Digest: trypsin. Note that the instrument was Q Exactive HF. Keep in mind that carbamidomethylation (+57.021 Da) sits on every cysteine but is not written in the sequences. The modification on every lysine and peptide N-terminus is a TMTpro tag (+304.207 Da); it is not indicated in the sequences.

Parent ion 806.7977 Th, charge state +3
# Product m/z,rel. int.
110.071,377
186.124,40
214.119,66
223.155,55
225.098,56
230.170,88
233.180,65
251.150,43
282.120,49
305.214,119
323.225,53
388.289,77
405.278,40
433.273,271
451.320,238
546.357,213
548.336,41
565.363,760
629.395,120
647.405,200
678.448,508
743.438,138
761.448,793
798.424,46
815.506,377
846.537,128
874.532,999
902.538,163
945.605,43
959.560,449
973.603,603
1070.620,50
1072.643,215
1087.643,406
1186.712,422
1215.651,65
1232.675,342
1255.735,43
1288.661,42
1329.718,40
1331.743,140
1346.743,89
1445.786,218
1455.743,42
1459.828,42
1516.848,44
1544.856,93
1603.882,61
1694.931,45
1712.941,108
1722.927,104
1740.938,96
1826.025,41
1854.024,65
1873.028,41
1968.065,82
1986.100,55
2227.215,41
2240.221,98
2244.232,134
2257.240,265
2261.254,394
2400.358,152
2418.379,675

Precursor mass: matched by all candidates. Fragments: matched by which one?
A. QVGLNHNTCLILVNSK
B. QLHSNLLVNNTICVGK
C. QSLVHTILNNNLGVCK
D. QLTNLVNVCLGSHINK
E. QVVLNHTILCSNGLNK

Result: D, QLTNLVNVCLGSHINK. A count of matched b and y ions gives 4 for A, 6 for B, 4 for C, 28 for D and 8 for E.

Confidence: 0.99
Fragment matches:
m/z 110.071: Imm-H
m/z 186.124: int(VN-CO)
m/z 214.119: int(VN)
m/z 223.155: int(HI-CO)
m/z 225.098: int(SH)
m/z 251.150: int(HI)
m/z 282.120: int(GSH)
m/z 305.214: whole tag
m/z 405.278: a1
m/z 433.273: b1
m/z 451.320: y1
m/z 546.357: b2
m/z 548.336: y2-NH3
m/z 565.363: y2
m/z 629.395: b3-H2O
m/z 647.405: b3
m/z 678.448: y3
m/z 743.438: b4-H2O
m/z 761.448: b4
m/z 815.506: y4
m/z 846.537: a5
m/z 874.532: b5
m/z 902.538: y5
m/z 945.605: a6
m/z 959.560: y6
m/z 973.603: b6
m/z 1070.620: b7-NH3
m/z 1072.643: y7
m/z 1087.643: b7
m/z 1186.712: b8
m/z 1215.651: y8-NH3
m/z 1232.675: y8
m/z 1329.718: b9-NH3
m/z 1331.743: y9
m/z 1346.743: b9
m/z 1445.786: y10
m/z 1459.828: b10
m/z 1516.848: b11
m/z 1544.856: y11
m/z 1603.882: b12
m/z 1712.941: a13
m/z 1722.927: b13-H2O
m/z 1740.938: b13
m/z 1826.025: a14
m/z 1854.024: b14
m/z 1873.028: y14
m/z 1968.065: b15
m/z 1986.100: y15
m/z 2418.379: parent